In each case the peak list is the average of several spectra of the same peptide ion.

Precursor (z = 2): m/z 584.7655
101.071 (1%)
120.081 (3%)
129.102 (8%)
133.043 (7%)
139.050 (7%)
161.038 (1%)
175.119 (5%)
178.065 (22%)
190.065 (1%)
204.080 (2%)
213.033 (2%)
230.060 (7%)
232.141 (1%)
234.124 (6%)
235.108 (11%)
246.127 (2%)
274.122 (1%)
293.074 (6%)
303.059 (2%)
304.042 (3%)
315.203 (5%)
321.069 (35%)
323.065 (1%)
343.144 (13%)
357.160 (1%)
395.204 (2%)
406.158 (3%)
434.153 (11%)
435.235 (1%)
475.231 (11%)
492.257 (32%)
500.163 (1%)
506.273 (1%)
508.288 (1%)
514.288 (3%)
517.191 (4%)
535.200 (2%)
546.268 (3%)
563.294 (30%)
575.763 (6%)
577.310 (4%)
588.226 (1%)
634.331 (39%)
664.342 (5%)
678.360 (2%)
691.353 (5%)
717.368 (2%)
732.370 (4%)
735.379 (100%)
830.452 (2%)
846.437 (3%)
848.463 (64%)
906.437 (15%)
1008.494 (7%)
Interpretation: C[Carbamidomethyl]C[Carbamidomethyl]ITAAPYRG, 99%
Monoisotopic mass: 1167.5165 Da | Residues whose order the peaks leave open: R9-G10
Fragment annotation: y_7 at 735.379 | y_8 at 848.463 | y_6 at 634.331 | b_2 at 321.069 | y_4 at 492.257 | y_5 at 563.294 | y_4-NH3 at 475.231 | b_3 at 434.153 | a_1 at 133.043 | y_9 at 1008.494 | a_2 at 293.074 | precursor-H2O²⁺ at 575.763 | b_4-H2O at 517.191 | a_3 at 406.158 | y_5-NH3 at 546.268 | int(C[Carbamidomethyl]I-CO) at 246.127 | b_4 at 535.200 | y_7-H2O at 717.368 | y_3 at 395.204 | y_8-H2O at 830.452 | b_2-H2O at 303.059 | b_5-H2O at 588.226 | y_2 at 232.141 | int(C[Carbamidomethyl]I) at 274.122

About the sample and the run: Sampled organism(s): Homo sapiens. Acquired with HCD fragmentation.